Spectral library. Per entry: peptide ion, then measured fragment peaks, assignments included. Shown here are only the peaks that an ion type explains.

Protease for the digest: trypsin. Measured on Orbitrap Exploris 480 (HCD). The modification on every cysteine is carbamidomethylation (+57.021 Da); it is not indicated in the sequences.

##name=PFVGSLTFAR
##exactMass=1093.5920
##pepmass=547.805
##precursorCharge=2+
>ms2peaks
(120.081,845) <imm. F>
(175.119,277) <y1>
(187.144,109) <internal-LT-CO>
(201.124,62) <internal-SL>
(215.139,88) <internal-LT>
(217.133,806) <a2>
(219.113,61) <internal-FA>
(245.129,727) <b2>
(344.198,104) <b3>
(494.271,75) <y4>
(607.356,132) <y5>
(694.391,125) <y6>
(733.402,224) <y7-H2O>
(751.411,841) <y7>
(850.478,999) <y8>
(997.547,402) <y9>
$$$$
Probability correct: 0.99

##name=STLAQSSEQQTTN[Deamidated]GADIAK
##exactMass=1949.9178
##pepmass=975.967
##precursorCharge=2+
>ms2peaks
(101.071,60) <imm. Q>
(129.102,98) <y1-H2O>
(130.087,90) <y1-NH3>
(147.113,200) <y1>
(171.077,57) <b2-H2O>
(185.128,67) <internal-LA>
(189.087,128) <b2>
(200.103,108) <internal-AQ>
(218.150,390) <y2>
(284.160,693) <b3-H2O>
(287.135,69) <internal-AQS>
(302.170,490) <b3>
(313.187,179) <internal-LAQ>
(331.234,126) <y3>
(345.213,79) <a4>
(355.197,83) <b4-H2O>
(373.207,481) <b4>
(446.260,150) <y4>
(483.259,87) <b5-H2O>
(501.266,159) <b5>
(517.302,96) <y5>
(570.293,66) <b6-H2O>
(574.319,437) <y6>
(588.299,102) <b6>
(689.348,684) <y7>
(781.351,73) <y15-NH3++>
(786.363,88) <b8-H2O>
(790.392,489) <y8>
(804.380,68) <b8>
(891.439,682) <y9>
(932.435,129) <b9>
(1002.481,180) <y10-NH3>
(1019.502,347) <y10>
(1060.493,121) <b10>
(1130.525,178) <y11-NH3>
(1147.557,291) <y11>
(1244.568,66) <b12-H2O>
(1276.600,342) <y12>
(1363.633,552) <y13>
(1432.643,136) <y14-H2O>
(1433.652,163) <y14-NH3>
(1450.671,999) <y14>
(1561.687,225) <y15-NH3>
(1578.724,286) <y15>
(1649.759,197) <y16>
$$$$
Probability correct: 0.99

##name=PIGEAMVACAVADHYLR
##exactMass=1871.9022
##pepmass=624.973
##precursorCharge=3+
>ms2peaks
(102.055,52) <imm. E>
(104.053,75) <imm. M>
(110.071,50) <imm. H>
(133.043,143) <imm. C(cam)>
(136.076,75) <imm. Y>
(143.118,45) <internal-IG-CO>
(171.113,42) <internal-IG>
(175.120,98) <y1>
(183.149,999) <a2>
(187.072,44) <internal-GE>
(203.085,29) <internal-AM>
(211.144,237) <b2>
(232.075,47) <internal-AC>
(258.108,196) <internal-GEA>
(268.165,66) <b3>
(288.203,54) <y2>
(294.666,30) <y4++>
(387.698,31) <y6++>
(389.148,101) <internal-GEAM>
(397.207,86) <b4>
(437.229,37) <y7++>
(440.251,36) <a5>
(451.266,77) <y3>
(468.244,66) <b5>
(472.747,30) <y8++>
(552.771,58) <y9++>
(588.325,241) <y4>
(599.286,151) <b6>
(637.820,60) <y11++>
(698.352,118) <b7>
(703.349,212) <y5>
(738.860,65) <y13++>
(769.394,88) <b8>
(774.388,449) <y6>
(831.888,223) <y15++>
(873.456,297) <y7>
(888.428,63) <y16++>
(944.494,244) <y8>
(1000.460,52) <b10>
(1104.527,266) <y9>
(1175.561,437) <y10>
(1274.624,155) <y11>
$$$$
Probability correct: 0.99